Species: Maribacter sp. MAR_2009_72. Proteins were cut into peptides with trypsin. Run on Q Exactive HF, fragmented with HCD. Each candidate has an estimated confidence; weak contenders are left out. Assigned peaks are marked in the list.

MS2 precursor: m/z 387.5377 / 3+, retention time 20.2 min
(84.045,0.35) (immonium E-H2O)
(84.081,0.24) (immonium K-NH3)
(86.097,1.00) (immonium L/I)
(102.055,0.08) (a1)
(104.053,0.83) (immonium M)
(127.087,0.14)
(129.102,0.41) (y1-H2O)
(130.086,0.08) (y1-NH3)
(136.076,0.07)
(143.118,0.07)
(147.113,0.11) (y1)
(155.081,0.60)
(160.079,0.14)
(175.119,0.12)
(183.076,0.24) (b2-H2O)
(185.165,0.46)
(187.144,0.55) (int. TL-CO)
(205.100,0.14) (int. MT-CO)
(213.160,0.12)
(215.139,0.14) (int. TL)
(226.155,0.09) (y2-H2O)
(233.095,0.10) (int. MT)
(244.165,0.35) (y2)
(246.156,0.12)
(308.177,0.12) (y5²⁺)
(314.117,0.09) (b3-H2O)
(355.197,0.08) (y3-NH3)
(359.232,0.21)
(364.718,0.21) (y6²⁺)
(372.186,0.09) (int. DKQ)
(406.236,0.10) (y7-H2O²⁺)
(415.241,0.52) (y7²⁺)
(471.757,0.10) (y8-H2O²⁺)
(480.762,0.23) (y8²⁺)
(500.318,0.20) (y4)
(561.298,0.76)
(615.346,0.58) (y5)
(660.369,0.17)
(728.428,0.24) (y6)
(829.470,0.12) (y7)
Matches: {"EAMTLDKQPK": "very high"}
Elemental formula: C49H85N13O17S
Error: +0.5 ppm
Matched intensity: 71%
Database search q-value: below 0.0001
Order not fixed by the main ion series: E1-A2, K7-Q8